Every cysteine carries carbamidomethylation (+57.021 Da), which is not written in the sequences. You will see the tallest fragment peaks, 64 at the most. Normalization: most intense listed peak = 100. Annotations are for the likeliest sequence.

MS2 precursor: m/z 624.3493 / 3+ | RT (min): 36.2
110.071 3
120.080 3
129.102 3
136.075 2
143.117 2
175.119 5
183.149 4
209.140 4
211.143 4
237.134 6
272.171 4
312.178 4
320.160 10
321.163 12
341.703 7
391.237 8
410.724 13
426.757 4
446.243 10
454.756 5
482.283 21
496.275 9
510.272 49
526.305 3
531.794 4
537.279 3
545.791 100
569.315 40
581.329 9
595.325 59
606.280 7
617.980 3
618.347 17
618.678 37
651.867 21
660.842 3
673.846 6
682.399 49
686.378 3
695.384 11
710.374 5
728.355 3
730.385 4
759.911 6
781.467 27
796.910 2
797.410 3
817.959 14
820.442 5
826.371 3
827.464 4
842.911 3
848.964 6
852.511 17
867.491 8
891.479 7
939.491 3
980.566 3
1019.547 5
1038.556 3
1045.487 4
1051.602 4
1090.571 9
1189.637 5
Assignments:
| m/z | ion |
|---|---|
| 110.071 | imm(H) |
| 175.119 | y1+ |
| 209.140 | a2+ |
| 237.134 | b2+ |
| 312.178 | y2+ |
| 341.703 | y6++ |
| 391.237 | y7++ |
| 410.724 | b8++ |
| 426.757 | y8++ |
| 446.243 | b9++ |
| 482.283 | y4+ |
| 510.272 | b10++ |
| 526.305 | y10++ |
| 537.279 | b11-NH3++ |
| 545.791 | b11++ |
| 569.315 | y5+ |
| 595.325 | b12++ |
| 618.347 | precursor-H2O+++ |
| 618.678 | precursor-NH3+++ |
| 651.867 | b13++ |
| 682.399 | y6+ |
| 686.378 | b14-H2O++ |
| 695.384 | b14++ |
| 781.467 | y7+ |
| 817.959 | y16++ |
| 820.442 | b8+ |
| 848.964 | b17++ |
| 852.511 | y8+ |
| 867.491 | y17++ |
| 891.479 | b9+ |
| 980.566 | y9+ |
| 1019.547 | b10+ |
| 1051.602 | y10+ |
| 1090.571 | b11+ |
| 1189.637 | b12+ |
Rank 1: HVARGIADAQAVLSGLHR (0.99)
Modified residues: none; Calculated monoisotopic mass: 1870.0286 Da; Precursor mass error: -1.3 ppm; Intensity explained: 82%; Cleavages seen: 11 of 17; Neutral mass: 1870.026 Da; Stretches of unproven order: A3-D8, G15-L16

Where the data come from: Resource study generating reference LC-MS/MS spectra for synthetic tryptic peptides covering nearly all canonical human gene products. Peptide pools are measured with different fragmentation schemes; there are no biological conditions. Sample details: run type: standard. The technique used to fragment the peptides was HCD. The sample consists of synthetic peptides.